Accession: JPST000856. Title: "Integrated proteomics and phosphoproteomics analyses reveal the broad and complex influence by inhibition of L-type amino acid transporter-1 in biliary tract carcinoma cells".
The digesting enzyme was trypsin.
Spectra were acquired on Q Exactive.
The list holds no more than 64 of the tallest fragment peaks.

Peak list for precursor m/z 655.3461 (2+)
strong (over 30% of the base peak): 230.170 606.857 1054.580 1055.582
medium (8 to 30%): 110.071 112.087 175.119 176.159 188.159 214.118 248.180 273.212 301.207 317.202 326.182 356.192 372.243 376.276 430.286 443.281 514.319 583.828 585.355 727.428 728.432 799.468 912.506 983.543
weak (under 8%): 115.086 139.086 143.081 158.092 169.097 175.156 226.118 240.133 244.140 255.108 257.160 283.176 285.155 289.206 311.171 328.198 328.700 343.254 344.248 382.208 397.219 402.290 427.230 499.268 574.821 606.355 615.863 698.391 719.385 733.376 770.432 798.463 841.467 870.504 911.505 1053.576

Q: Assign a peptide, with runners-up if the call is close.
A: (tmt)-AAAAAAAAAVS(ph)R (confidence 99%)

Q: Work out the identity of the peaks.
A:
immonium R-NH3 112.09
y1-NH3+ 158.09
y1+ 175.12
int(AAA) 214.12
whole tag 230.17
y2-H3PO4+ 244.14
a1+ 273.21
int(AAAA) 285.16
b1+ 301.21
a2+ 344.25
b2+ 372.24
b3+ 443.28
b4+ 514.32
b5+ 585.36
p-H3PO4++ 606.36
y8-H3PO4+ 698.39
b7+ 727.43
b8+ 798.46
y11-H3PO4+ 911.51

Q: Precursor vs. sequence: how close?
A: The deviation from the calculated m/z of 655.3450 is +1.7 ppm.